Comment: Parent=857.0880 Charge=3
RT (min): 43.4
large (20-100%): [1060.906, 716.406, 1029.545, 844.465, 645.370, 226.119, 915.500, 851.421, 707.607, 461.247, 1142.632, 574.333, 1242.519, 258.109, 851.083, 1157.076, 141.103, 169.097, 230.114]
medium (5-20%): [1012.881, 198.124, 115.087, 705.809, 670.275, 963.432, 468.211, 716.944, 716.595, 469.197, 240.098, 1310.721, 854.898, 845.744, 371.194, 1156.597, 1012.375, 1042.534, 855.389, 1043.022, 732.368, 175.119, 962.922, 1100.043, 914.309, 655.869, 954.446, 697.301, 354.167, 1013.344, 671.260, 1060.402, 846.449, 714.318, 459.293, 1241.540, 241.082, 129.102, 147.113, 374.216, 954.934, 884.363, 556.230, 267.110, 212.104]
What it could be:
1. QELDSDVDKDNPALNAQAALSQAR, 99%
Modifications: none
Explained intensity: 64%
Bonds covered: 14 of 23
Protein match: Protein ZNRD2 (ZNRD2, O60232)
Position in protein: 74-97
Taxon: Homo sapiens
Order not fixed by the main ion series: Q1-E2, S5-N11, P12-A13, Q22-A23
Annotation:
141.103  internal PA-CO
169.097  internal PA
175.119  y1
212.104  internal NP
230.114  a2
240.098  b2-H2O
241.082  b2-NH3
258.109  b2
354.167  b3-NH3
371.194  b3
374.216  y3
461.247  y4
468.211  b4-H2O
469.197  b4-NH3
556.230  b5-NH3
574.333  y5
645.370  y6
655.869  y13^2+
670.275  b6-H2O
671.260  b6-NH3
705.809  b13-NH3^2+
714.318  b13^2+
716.406  y7
844.465  y8
851.083  parent-H2O^3+
851.421  parent-NH3^3+
884.363  b8-H2O
915.500  y9
954.446  b18-NH3^2+
1029.545  y10
1042.534  y20^2+
1100.043  y21^2+
1142.632  y11
1241.540  b11-H2O
1242.519  b11-NH3
1310.721  y13

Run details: Species: Homo sapiens. Ions fragmented via HCD.